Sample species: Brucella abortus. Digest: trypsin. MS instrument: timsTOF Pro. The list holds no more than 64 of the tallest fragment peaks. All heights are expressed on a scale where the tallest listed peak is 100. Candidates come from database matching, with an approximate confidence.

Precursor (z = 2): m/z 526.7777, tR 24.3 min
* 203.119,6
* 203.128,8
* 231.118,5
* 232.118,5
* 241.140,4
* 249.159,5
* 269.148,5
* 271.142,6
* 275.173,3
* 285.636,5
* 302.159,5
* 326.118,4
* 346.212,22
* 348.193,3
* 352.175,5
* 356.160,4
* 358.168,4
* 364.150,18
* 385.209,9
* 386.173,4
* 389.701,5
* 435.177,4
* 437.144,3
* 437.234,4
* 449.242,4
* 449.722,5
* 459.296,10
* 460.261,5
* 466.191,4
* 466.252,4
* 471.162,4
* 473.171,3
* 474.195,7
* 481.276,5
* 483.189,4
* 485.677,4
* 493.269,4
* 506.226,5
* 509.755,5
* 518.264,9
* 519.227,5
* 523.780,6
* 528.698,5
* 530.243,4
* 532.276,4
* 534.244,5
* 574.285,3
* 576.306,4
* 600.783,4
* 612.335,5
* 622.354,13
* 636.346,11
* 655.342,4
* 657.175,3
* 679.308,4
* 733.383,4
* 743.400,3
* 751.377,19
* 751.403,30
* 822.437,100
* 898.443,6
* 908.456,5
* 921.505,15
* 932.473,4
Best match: MVAEYIAAGK
Probability: 0.99
Other possibilities: n/a
Modified residues: none | Formula: C47H77N11O14S | Share of listed intensity explained: 49% | Protein: N-acetyltransferase domain-containing protein (BruAb2_0382, Q578X3) | Residues the ladder does not order: A8-K10
Ion assignments:
275.173 y(3)
346.212 y(4)
459.296 y(5)
622.354 y(6)
751.403 y(7)
822.437 y(8)
921.505 y(9)
231.118 b(2)
302.159 b(3)
733.383 y(7)-H2O
203.119 a(2)
518.264 prec-NH3++
348.193 int(YIA)
364.150 int(AEY)